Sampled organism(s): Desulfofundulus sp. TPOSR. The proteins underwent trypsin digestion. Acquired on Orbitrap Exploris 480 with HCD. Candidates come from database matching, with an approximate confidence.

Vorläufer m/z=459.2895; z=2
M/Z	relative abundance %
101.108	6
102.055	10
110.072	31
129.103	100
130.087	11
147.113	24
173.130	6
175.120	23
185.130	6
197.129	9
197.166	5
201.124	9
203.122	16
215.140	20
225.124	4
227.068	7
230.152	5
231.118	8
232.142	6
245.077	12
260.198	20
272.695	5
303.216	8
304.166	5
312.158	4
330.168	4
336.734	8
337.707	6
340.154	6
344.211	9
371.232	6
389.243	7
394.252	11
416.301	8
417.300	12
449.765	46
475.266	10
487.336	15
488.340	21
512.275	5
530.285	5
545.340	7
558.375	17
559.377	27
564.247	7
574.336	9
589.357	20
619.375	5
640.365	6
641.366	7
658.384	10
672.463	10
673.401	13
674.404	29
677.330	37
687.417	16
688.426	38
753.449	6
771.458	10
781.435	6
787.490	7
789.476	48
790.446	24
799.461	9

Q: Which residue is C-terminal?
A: Lysine, i.e. K.

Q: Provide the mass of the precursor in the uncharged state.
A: 916.564 Da. Working: subtract the proton mass 1.00728 from the m/z, then multiply by 2.

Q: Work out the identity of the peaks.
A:
a1 101.108
immonium E 102.055
y1-H2O 129.103
y1-NH3 130.087
y1 147.113
b2 230.152
y2 260.198
int(TVE-H2O) 312.158
int(TVE) 330.168
y3-H2O 371.232
y3 389.243
y5 589.357
b6-H2O 640.365
b6 658.384
y6 688.426
b7-H2O 753.449
b7 771.458
y7 789.476

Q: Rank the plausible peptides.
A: KTVTVELK
Confidence in the match: 99%
Close rivals: none